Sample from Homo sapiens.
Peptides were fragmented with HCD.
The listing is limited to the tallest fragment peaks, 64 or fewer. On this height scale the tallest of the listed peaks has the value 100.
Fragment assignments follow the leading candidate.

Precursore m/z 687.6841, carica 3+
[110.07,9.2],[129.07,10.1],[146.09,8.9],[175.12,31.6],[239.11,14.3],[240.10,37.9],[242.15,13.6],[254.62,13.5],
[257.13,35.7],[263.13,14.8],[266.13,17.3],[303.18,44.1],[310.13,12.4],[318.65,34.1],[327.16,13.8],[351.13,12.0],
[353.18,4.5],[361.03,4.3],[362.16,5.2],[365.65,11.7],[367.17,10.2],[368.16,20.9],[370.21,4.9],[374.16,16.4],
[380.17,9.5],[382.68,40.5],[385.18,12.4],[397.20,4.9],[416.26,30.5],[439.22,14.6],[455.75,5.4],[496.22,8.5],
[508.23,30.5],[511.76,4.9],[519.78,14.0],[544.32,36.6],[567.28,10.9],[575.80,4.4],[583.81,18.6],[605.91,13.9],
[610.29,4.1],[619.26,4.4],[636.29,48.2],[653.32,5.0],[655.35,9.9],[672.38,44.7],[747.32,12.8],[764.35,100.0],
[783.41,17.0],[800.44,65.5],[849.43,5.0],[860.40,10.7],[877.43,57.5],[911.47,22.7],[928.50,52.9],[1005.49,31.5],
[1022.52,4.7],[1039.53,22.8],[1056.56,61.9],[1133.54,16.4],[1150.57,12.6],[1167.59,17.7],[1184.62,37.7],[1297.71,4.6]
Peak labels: 175.12 -> y1 +R, 303.18 -> y2 +Q, 416.26 -> y3 +L, 544.32 -> y4 +Q, 672.38 -> y5 +Q, 800.44 -> y6 +Q, 928.50 -> y7 +Q, 1056.56 -> y8 +Q, 1184.62 -> y9 +Q, 1297.71 -> y10 +I, 266.13 -> b2 +HQ, 380.17 -> b3 +N, 508.23 -> b4 +Q, 254.62 -> b4^2, 636.29 -> b5 +Q, 318.65 -> b5^2, 764.35 -> b6 +Q, 382.68 -> b6^2, 877.43 -> b7 +I, 439.22 -> b7^2, 1005.49 -> b8 +Q, 1133.54 -> b9 +Q, 567.28 -> b9^2, 655.35 -> y5-NH3, 783.41 -> y6-NH3, 911.47 -> y7-NH3, 1039.53 -> y8-NH3, 1167.59 -> y9-NH3, 362.16 -> b3-H2O, 619.26 -> b5-NH3, 310.13 -> b5-NH3^2, 747.32 -> b6-NH3, 374.16 -> b6-NH3^2, 860.40 -> b7-NH3, 242.15 -> int(QI), 257.13 -> int(QQ), 370.21 -> int(QQI), 385.18 -> int(QQQ), 110.07 -> H immonium
Ranked matches:
- HQNQQQIQQQQQQLQR [99%]
Elemental formula: C83H137N33O29
Error: +2.2 ppm
Neutral mass: 2060.030 Da
Residues the ladder does not order: H1-Q2